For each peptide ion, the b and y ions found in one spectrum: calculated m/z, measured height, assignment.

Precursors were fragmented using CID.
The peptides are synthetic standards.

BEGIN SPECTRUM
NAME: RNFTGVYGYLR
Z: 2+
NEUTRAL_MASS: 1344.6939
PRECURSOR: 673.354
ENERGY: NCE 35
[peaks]
	271.1513	0.19 b2+
	288.2030	0.05 y2+
	336.1792	0.13 y5++
	414.2242	0.02 y7++
	418.2197	0.05 b3+
	419.7140	0.02 b7++
	448.2247	0.06 b8++
	451.2664	0.04 y3+
	508.2878	0.15 y4+
	519.2674	0.09 b4+
	529.7563	0.10 b9++
	538.2822	0.02 y9++
	576.2889	0.15 b5+
	586.2984	0.05 b10++
	595.3036	0.04 y10++
	675.3573	0.02 b6+
	770.4196	0.09 y6+
	827.4410	0.35 y7+
	838.4206	0.39 b7+
	895.4421	0.73 b8+
	928.4887	0.36 y8+
	1058.5054	0.81 b9+
	1075.5571	0.48 y9+
	1171.5895	0.72 b10+
	1189.6000	1.00 y10+
END SPECTRUM

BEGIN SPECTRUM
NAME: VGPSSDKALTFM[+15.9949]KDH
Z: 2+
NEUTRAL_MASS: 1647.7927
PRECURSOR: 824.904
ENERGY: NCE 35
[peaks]
	271.1037	0.06 y2+
	399.1987	0.03 y3+
	543.2409	0.12 b6+
	546.2341	0.06 y4+
	553.7868	0.03 y9++
	625.8079	0.09 b12++
	671.3359	0.06 b7+
	689.8554	0.06 b13++
	693.3025	0.15 y5+
	698.3323	0.06 y12++
	742.3730	0.12 b8+
	746.8586	1.00 y13++
	775.3694	0.26 y14++
	794.3502	0.35 y6+
	855.4570	0.26 b9+
	907.4342	0.12 y7+
	956.5048	0.15 b10+
	978.4713	0.21 y8+
	1103.5731	0.12 b11+
	1106.5663	0.24 y9+
	1221.5933	0.09 y10+
	1250.6085	0.06 b12+
	1378.7035	0.12 b13+
	1492.7101	0.29 y13+
	1493.7305	0.32 b14+
END SPECTRUM

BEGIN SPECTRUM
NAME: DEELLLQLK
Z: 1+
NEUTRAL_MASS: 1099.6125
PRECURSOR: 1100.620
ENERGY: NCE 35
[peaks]
	374.1194	0.13 b3+
	388.2554	0.21 y3+
	487.2035	0.52 b4+
	501.3395	0.40 y4+
	600.2875	0.80 b5+
	614.4236	0.36 y5+
	713.3716	0.80 b6+
	727.5076	0.46 y6+
	841.4302	0.58 b7+
	856.5502	0.45 y7+
	954.5142	1.00 b8+
	985.5928	0.88 y8+
END SPECTRUM

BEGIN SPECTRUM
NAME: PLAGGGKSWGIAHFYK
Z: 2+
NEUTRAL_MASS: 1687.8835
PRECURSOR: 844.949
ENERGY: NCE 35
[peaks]
	282.1812	0.06 b3+
	310.1761	0.10 y2+
	339.2027	0.02 b4+
	396.2242	0.03 b5+
	427.7296	0.01 b9++
	453.2456	0.06 b6+
	456.2403	0.02 b10++
	457.2445	0.25 y3+
	511.2664	0.02 y8++
	548.3009	0.01 b12++
	581.3406	0.31 b7+
	594.3035	0.24 y4+
	616.8304	0.17 b13++
	618.8298	0.02 y10++
	647.3406	0.05 y11++
	665.3406	0.34 y5+
	668.3726	0.09 b8+
	675.8513	0.04 y12++
	690.3646	0.54 b14++
	704.3621	0.26 y13++
	739.8806	1.00 y14++
	771.8962	1.00 b15++
	778.4246	0.08 y6+
	796.4226	0.25 y15++
	835.4461	0.93 y7+
	854.4519	0.08 b9+
	911.4734	0.05 b10+
	1021.5254	0.24 y8+
	1024.5575	0.32 b11+
	1095.5946	0.29 b12+
	1108.5575	0.56 y9+
	1232.6534	0.32 b13+
	1236.6523	0.08 y10+
	1293.6738	0.09 y11+
	1350.6953	0.09 y12+
	1379.7219	0.23 b14+
	1407.7168	0.13 y13+
	1478.7539	0.11 y14+
	1542.7852	0.01 b15+
END SPECTRUM

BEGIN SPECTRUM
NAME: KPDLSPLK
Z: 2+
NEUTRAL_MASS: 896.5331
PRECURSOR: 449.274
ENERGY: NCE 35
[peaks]
	147.1128	0.09 y1+
	226.1550	0.14 b2+
	341.1819	0.07 b3+
	357.2496	0.07 y3+
	385.2263	0.24 y7++
	444.2816	0.02 y4+
	541.2980	0.07 b5+
	557.3657	0.17 y5+
	672.3926	0.29 y6+
	751.4349	0.40 b7+
	769.4454	1.00 y7+
END SPECTRUM

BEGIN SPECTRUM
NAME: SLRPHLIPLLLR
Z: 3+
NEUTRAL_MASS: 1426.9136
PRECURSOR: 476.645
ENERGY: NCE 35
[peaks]
	296.1717	0.05 b5++
	306.2156	0.47 y5++
	352.7137	0.42 b6++
	362.7576	0.07 y6++
	401.2871	0.08 y3+
	409.2558	0.77 b7++
	454.2773	0.02 b4+
	457.7822	0.04 b8++
	514.3712	0.06 y4+
	570.8662	0.02 b10++
	591.3362	0.10 b5+
	611.4239	1.00 y5+
	614.4061	0.02 y10++
	627.4083	0.01 b11++
	704.4202	0.13 b6+
	724.5080	0.06 y6+
	817.5043	0.17 b7+
END SPECTRUM

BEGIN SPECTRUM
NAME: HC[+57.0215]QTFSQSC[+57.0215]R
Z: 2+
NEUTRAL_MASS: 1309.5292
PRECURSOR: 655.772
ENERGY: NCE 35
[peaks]
	298.0968	0.42 b2+
	335.1496	0.03 y2+
	422.1816	0.18 y3+
	426.1554	0.06 b3+
	488.7007	0.02 b8++
	527.2031	0.07 b4+
	550.2402	0.11 y4+
	587.2424	0.54 y9++
	637.2722	0.63 y5+
	674.2715	0.09 b5+
	761.3035	0.04 b6+
	784.3406	0.35 y6+
	885.3883	0.69 y7+
	889.3621	0.07 b7+
	976.3942	0.03 b8+
	1013.4469	1.00 y8+
	1136.4248	0.04 b9+
	1173.4775	0.49 y9+
END SPECTRUM

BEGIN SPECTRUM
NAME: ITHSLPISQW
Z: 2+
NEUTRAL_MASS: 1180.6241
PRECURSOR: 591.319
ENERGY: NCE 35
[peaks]
	205.0972	0.28 y1+
	276.6606	0.03 b5++
	333.1557	0.12 y2+
	352.1979	0.03 b3+
	381.7291	0.03 b7++
	420.1878	0.28 y3+
	425.2451	0.03 b8++
	439.2299	0.06 b4+
	489.2744	0.32 b9++
	533.2719	0.03 y4+
	534.7773	0.45 y9++
	552.3140	0.79 b5+
	630.3246	1.00 y5+
	649.3668	0.05 b6+
	743.4086	0.03 y6+
	762.4509	0.73 b7+
	830.4407	0.03 y7+
	849.4828	0.25 b8+
	977.5414	0.90 b9+
END SPECTRUM

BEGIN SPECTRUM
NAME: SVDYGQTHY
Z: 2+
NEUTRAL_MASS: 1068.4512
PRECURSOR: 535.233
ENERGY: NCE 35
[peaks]
	182.0812	0.06 y1+
	187.1077	0.21 b2+
	302.1347	0.18 b3+
	303.1375	0.02 y5++
	319.1401	0.02 y2+
	420.1878	0.07 y3+
	442.1827	0.12 y7++
	444.6960	0.09 b8++
	465.1980	0.09 b4+
	491.7169	0.03 y8++
	522.2195	0.03 b5+
	548.2463	0.03 y4+
	605.2678	0.32 y5+
	650.2780	0.03 b6+
	751.3257	0.02 b7+
	768.3311	0.22 y6+
	883.3581	1.00 y7+
	888.3846	0.09 b8+
END SPECTRUM

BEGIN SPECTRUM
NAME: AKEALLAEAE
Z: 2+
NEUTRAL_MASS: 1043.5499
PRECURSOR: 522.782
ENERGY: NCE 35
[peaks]
	148.0604	0.02 y1+
	200.1394	0.03 b2+
	219.0975	0.24 y2+
	313.6972	0.04 b6++
	329.1819	0.03 b3+
	348.1401	0.18 y3+
	349.2158	0.02 b7++
	400.2191	0.12 b4+
	413.7371	0.07 b8++
	419.1772	0.64 y4+
	449.2556	0.11 b9++
	487.2637	0.02 y9++
	513.3031	0.81 b5+
	532.2613	0.27 y5+
	626.3872	1.00 b6+
	645.3454	0.12 y6+
	697.4243	0.55 b7+
	716.3825	0.02 y7+
	826.4669	0.38 b8+
	845.4251	0.06 y8+
	897.5040	0.34 b9+
END SPECTRUM

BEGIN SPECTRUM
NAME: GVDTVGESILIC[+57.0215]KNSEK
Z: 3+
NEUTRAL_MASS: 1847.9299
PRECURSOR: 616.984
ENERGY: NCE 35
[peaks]
	272.1241	0.02 b3+
	373.1718	0.03 b4+
	439.7237	0.01 y7++
	472.2402	0.09 b5+
	496.2657	0.01 y8++
	596.3237	0.03 y10++
	605.3253	0.04 y5+
	660.8450	0.03 y11++
	689.3558	0.71 y12++
	738.8900	0.14 y13++
	745.3363	0.01 b8+
	789.4138	0.16 y14++
	846.9273	1.00 y15++
END SPECTRUM

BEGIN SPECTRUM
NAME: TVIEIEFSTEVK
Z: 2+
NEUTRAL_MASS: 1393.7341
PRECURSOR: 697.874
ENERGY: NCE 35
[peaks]
	201.1234	0.05 b2+
	246.1812	0.07 y2+
	314.2074	0.08 b3+
	375.2238	0.11 y3+
	420.2109	0.02 y7++
	443.2500	0.28 b4+
	476.2715	0.41 y4+
	541.2742	0.02 y9++
	556.3341	0.25 b5+
	563.3035	0.41 y5+
	597.8163	0.88 y10++
	647.3505	0.06 y11++
	685.3767	0.27 b6+
	710.3719	0.57 y6+
	832.4451	0.19 b7+
	839.4146	0.84 y7+
	919.4771	0.23 b8+
	952.4986	0.62 y8+
	1020.5248	0.09 b9+
	1081.5411	0.67 y9+
	1149.5674	0.11 b10+
	1194.6252	1.00 y10+
	1248.6359	0.40 b11+
END SPECTRUM

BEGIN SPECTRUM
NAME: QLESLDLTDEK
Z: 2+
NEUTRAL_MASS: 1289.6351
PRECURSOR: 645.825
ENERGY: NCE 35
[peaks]
	242.1499	0.05 b2+
	276.1554	0.15 y2+
	391.1823	0.20 y3+
	492.2300	0.35 y4+
	525.2535	0.05 y9++
	605.3141	0.30 y5+
	720.3410	1.00 y6+
	833.4251	0.25 y7+
	920.4571	0.45 y8+
	1049.4998	0.35 y9+
END SPECTRUM

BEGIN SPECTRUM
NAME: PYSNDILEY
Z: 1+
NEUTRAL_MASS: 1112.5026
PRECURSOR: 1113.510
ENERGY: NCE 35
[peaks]
	348.1554	0.04 b3+
	462.1983	0.13 b4+
	577.2253	0.53 b5+
	690.3093	0.34 b6+
	766.3618	0.02 y6+
	803.3934	0.28 b7+
	853.3938	0.04 y7+
	932.4360	1.00 b8+
	1016.4571	0.01 y8+
END SPECTRUM